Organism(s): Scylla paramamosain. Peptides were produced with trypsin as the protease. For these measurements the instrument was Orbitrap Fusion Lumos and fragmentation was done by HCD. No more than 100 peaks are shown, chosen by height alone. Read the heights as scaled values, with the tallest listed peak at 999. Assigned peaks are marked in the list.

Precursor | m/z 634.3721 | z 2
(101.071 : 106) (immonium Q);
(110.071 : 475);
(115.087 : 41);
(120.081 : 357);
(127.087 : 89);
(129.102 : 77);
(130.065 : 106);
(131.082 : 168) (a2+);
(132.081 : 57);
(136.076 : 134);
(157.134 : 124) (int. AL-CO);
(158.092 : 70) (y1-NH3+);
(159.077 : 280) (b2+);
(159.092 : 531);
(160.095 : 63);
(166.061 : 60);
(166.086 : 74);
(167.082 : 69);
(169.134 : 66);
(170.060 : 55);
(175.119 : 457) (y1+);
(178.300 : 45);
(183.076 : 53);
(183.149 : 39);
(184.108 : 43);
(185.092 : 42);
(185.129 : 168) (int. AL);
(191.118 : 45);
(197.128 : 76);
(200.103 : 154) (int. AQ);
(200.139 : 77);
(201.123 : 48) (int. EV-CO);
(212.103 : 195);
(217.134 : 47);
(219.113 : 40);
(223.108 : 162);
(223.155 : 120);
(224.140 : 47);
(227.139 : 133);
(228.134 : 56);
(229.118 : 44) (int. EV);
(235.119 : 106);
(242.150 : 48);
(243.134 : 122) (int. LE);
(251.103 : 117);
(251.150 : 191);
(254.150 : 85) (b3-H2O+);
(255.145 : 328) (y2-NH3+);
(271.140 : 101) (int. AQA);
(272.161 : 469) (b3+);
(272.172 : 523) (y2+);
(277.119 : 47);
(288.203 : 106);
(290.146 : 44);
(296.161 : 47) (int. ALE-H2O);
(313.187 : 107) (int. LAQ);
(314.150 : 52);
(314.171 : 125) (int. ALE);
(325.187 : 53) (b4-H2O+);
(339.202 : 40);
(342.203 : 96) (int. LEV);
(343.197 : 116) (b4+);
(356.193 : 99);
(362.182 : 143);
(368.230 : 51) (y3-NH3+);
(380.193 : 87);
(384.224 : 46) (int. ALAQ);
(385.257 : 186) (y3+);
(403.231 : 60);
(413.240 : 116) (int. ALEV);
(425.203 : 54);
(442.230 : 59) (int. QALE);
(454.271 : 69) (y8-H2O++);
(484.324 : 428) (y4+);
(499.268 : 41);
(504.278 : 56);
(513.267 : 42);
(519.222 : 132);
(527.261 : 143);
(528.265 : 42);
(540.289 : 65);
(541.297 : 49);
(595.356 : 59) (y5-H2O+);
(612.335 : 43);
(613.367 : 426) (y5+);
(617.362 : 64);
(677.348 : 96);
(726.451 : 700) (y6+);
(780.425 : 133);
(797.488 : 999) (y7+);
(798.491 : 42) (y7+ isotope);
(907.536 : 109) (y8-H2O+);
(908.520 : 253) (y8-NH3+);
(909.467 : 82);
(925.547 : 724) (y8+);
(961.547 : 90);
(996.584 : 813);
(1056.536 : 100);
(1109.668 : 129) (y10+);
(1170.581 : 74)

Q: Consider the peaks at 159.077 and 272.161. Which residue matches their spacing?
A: The step is 113.084; leucine or isoleucine (L/I) has residue mass 113.084 and matches it.

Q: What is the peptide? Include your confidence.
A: SALAQALEVIPR (secure)

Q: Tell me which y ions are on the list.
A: y1, y2, y3, y4, y5, y6, y7, y8 and y10.

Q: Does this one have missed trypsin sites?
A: Missed sites: 0.